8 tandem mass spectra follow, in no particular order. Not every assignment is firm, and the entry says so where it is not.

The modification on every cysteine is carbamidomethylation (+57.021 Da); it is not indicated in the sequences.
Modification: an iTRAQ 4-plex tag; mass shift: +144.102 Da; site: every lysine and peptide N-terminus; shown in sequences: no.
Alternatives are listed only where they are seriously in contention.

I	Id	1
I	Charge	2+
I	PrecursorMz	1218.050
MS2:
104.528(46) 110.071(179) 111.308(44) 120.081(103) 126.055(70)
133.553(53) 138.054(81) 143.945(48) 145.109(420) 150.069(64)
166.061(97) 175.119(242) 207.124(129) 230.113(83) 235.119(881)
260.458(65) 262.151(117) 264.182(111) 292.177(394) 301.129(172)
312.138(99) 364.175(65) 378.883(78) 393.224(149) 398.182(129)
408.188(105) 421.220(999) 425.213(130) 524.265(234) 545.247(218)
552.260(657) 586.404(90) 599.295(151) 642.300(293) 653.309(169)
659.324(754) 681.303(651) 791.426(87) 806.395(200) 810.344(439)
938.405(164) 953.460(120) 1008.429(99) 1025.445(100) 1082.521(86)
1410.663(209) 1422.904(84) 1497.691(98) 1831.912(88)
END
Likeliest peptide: FEMEEQSPMTQFFPHYSR
Match confidence: very strong
PTMs: only the fixed ones; Elemental formula: C107[13C]3H155N26[15N]O32S2; Intensity explained: 85%; Backbone bonds with an ion: 13 of 17; Species: Mus musculus; Measured neutral mass: 2434.085 Da
Ion assignments: imm. H (110.071), imm. F (120.081), intact tag (145.109), y1 (175.119), PH-28 internal (207.124), TQ internal (230.113), PH internal (235.119), y2 (262.151), a1 (264.182), b1 (292.177), HY internal (301.129), a2 (393.224), PHY internal (398.182), y3-17 (408.188), b2 (421.220), y3 (425.213), a3 (524.265), y4-17 (545.247), b3 (552.260), y5-17 (642.300), a4 (653.309), y5 (659.324), b4 (681.303), y6 (806.395), b5 (810.344), b6 (938.405), y7 (953.460), b7 (1025.445), y11 (1410.663), y12 (1497.691)

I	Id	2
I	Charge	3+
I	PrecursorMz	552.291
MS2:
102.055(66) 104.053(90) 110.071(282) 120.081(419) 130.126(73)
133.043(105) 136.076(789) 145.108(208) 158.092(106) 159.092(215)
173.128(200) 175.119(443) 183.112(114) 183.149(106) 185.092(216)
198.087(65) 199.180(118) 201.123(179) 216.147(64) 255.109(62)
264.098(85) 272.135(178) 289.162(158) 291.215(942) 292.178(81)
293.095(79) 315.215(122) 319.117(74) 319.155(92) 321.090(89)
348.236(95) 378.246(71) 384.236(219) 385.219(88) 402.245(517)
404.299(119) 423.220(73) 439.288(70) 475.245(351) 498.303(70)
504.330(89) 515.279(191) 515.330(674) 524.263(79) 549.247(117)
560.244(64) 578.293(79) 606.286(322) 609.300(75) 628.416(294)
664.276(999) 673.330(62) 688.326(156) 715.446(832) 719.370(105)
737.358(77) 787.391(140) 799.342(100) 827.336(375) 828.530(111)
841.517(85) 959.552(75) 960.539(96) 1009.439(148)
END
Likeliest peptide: no reliable match
Measured neutral mass: 1653.851 Da

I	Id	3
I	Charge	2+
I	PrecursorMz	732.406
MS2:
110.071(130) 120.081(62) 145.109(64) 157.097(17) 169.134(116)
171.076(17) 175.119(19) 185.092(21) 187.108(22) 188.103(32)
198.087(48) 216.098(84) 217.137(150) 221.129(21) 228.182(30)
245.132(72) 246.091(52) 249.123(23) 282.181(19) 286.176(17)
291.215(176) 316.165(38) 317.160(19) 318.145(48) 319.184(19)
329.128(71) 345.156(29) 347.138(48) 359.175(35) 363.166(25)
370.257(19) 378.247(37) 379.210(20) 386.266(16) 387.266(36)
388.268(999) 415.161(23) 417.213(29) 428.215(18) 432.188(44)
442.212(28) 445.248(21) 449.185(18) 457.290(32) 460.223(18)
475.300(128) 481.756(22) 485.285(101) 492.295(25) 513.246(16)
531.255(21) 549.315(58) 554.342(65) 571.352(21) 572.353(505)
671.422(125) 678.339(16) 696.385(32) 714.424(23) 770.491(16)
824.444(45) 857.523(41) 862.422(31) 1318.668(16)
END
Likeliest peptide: no reliable match
Measured neutral mass: 1462.797 Da

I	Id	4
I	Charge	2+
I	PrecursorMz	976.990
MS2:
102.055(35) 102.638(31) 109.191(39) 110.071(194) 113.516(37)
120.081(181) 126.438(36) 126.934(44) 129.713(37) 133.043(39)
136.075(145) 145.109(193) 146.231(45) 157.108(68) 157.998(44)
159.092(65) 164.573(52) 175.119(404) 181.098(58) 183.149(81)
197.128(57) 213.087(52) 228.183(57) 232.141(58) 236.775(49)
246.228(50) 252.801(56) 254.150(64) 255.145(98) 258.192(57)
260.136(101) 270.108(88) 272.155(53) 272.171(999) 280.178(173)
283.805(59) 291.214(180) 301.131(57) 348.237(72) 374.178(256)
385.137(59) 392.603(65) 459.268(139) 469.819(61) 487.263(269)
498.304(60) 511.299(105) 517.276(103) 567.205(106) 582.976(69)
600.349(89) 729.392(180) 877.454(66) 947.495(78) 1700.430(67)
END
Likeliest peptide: none found
Measured neutral mass: 1951.965 Da

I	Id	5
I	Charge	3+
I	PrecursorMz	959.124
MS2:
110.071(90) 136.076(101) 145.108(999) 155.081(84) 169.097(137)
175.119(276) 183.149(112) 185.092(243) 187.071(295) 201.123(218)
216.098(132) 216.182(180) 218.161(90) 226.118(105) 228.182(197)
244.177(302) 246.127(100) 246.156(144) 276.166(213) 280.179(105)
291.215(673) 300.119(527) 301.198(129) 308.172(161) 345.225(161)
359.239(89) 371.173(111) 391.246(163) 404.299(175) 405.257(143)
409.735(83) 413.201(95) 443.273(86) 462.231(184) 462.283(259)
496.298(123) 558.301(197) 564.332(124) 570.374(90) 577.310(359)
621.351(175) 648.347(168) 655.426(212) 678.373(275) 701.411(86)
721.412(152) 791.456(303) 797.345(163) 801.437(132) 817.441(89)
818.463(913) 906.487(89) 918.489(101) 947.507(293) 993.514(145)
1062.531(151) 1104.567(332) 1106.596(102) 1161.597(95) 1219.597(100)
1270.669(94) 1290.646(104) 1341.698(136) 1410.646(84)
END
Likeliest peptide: unknown
Measured neutral mass: 2874.350 Da

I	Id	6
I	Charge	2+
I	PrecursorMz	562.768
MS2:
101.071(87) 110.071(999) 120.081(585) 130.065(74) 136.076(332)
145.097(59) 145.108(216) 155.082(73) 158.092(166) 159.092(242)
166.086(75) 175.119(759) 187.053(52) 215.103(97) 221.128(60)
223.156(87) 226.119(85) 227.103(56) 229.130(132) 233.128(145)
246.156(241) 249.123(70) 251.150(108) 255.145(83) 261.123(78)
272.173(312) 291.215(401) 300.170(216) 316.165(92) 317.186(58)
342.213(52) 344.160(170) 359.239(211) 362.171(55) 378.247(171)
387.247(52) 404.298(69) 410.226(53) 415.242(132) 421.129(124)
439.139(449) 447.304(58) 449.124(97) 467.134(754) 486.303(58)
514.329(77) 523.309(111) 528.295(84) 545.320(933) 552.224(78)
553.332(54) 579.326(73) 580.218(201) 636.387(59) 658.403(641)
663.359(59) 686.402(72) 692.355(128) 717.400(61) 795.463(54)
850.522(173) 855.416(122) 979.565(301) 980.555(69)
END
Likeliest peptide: EEM[+15.9949]SELAR
Match confidence: very weak
Measured neutral mass: 1123.521 Da
Ion assignments: intact tag (145.108), y1-17 (158.092), y1 (175.119), y2-17 (229.130), y2 (246.156), y3-17 (342.213), y3 (359.239)

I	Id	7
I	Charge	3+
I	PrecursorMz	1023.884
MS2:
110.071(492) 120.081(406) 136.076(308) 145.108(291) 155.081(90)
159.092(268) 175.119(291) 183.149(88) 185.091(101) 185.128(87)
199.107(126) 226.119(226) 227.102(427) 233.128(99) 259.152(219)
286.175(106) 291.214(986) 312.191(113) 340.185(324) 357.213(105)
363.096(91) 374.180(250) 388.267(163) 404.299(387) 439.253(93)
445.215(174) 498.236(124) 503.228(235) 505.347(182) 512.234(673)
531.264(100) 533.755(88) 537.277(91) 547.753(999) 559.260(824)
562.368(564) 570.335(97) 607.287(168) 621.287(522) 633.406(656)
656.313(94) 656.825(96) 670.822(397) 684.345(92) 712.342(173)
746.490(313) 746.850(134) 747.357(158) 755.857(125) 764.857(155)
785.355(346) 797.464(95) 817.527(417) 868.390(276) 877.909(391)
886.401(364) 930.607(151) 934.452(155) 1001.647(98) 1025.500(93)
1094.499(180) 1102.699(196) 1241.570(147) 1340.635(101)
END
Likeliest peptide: no confident match
Measured neutral mass: 3068.630 Da

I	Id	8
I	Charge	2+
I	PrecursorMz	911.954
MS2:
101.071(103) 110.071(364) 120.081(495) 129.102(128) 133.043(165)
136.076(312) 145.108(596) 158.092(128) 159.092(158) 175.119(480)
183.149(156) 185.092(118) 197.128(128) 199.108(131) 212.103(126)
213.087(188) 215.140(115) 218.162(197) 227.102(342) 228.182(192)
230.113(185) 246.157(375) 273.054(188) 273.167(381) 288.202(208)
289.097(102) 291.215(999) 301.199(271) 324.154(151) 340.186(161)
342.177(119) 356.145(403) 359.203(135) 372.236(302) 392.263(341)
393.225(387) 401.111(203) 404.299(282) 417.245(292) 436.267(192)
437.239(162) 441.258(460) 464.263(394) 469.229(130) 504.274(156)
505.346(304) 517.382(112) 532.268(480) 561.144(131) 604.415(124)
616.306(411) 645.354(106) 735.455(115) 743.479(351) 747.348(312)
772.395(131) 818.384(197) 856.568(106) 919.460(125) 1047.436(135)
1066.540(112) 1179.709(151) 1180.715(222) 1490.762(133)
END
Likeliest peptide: no peptide assigned
Measured neutral mass: 1821.893 Da

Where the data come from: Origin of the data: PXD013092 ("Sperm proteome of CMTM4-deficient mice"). The specimen is from Mus musculus. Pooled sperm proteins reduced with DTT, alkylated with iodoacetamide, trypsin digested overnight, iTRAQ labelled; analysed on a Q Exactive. The sample: material: sperm; itraq mix: Cmtm4 knockout and wild type. The sample was digested using trypsin. Instrument = Q Exactive.